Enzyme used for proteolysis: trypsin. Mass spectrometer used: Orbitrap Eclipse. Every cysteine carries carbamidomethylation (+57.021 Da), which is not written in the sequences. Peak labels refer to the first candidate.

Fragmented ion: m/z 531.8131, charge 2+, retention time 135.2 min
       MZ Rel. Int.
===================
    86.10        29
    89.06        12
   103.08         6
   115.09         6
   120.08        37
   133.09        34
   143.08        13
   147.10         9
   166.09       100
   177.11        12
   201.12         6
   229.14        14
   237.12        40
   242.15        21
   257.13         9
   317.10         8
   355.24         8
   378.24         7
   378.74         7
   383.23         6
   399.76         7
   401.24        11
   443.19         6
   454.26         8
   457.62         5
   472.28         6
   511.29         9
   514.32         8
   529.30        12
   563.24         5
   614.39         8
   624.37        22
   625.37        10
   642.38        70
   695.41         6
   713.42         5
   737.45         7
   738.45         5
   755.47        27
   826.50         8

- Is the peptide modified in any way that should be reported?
  No, none.

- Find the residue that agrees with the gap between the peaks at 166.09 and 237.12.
  Gap of 71.03 observed, consistent with residue mass 71.04 for alanine (A).

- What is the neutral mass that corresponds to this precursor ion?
  Evaluating 2 × (m/z − 1.00728) gives 1061.612 Da.

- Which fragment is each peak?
  86.10 → imm(L/I)
115.09 → AA-CO internal
120.08 → imm(F)
143.08 → AA internal
166.09 → y1
201.12 → LS internal
237.12 → y2
242.15 → b2
355.24 → b3
401.24 → LSSL internal
511.29 → b5-H2O
529.30 → b5
614.39 → a6
624.37 → b6-H2O
642.38 → b6
737.45 → b7-H2O
738.45 → b7-NH3
755.47 → b7
826.50 → b8

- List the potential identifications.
    IQLSSLIAAF - very strong

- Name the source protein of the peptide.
  Replication factor C subunit 5 (RFC5, P40937), residues 320 to 329.

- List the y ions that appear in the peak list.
  y1 and y2.